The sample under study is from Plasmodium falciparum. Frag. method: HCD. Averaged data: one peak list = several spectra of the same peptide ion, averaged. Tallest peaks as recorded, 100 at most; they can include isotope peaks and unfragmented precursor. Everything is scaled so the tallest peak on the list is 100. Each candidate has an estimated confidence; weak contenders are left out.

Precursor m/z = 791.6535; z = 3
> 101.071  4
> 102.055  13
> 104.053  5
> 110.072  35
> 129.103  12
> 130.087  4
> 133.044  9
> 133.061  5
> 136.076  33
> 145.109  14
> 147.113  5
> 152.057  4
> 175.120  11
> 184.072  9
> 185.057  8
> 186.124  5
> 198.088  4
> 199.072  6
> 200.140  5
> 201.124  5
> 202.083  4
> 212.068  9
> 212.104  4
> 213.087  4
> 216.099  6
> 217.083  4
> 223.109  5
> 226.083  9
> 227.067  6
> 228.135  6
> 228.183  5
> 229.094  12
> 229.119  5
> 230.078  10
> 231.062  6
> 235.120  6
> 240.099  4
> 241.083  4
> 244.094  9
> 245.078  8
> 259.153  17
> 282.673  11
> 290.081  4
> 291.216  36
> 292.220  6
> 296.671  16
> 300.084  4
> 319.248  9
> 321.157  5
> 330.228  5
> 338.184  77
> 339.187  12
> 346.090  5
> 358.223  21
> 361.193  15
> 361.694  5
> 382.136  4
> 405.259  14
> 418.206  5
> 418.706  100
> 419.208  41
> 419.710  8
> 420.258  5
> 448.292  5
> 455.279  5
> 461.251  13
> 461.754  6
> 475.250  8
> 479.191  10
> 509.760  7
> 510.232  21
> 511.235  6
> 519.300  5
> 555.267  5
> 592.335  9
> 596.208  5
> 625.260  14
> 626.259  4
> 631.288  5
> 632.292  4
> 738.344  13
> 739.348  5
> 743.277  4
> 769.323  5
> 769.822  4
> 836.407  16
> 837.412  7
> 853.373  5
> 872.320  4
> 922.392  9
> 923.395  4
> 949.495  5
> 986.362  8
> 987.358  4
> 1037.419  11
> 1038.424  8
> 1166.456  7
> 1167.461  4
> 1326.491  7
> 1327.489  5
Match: (itraq4)-NVPHEDIC(cam)EDS(ph)DIDGDYR
Confidence in the match: 99%
Mods: an iTRAQ 4-plex tag on the N-terminus, carbamidomethylation on C8 and phosphorylation on S11 | Calculated monoisotopic mass: 2371.9386 Da | Cleavages seen: 14 of 17
Peak assignments: 418.706 b6 2+; 338.184 y2; 419.208 b6 2+ 13C; 110.072 imm. H; 136.076 imm. Y; 358.223 b2; 510.232 y4; 259.153 b1; 296.671 b4 2+; 836.407 b6; 361.193 b5 2+; 145.109 tag ion; 625.260 y5; 738.344 y6; 102.055 imm. E; 339.187 y2 13C; 1037.419 y9-H3PO4; 175.120 y1; 479.191 int. PHED; 922.392 y8-H3PO4; 133.044 imm. C(cam); 592.335 b4; 245.078 int. ED; 475.250 b7 2+; 419.710 b6 2+ 13C2; 1038.424 y9-H3PO4 13C; 1166.456 y10-H3PO4; 1326.491 y11-H3PO4; 837.412 b6 13C; 227.067 int. ED-H2O; 235.120 int. PH; 511.235 y4 13C; 361.694 b5 2+ 13C; 229.119 int. DI; 201.124 int. DI-CO; 769.323 b12-H3PO4 2+; 853.373 y7; 555.267 b8 2+; 455.279 b3; 321.157 y2-NH3; 739.348 y6 13C; 330.228 a2; 1327.489 y11-H3PO4 13C; 949.495 b7; 769.822 b12-H3PO4 2+ 13C; 217.083 int. ED-CO; 290.081 int. C(cam)E; 626.259 y5 13C; 382.136 int. HED; 923.395 y8-H3PO4 13C; 1167.461 y10-H3PO4 13C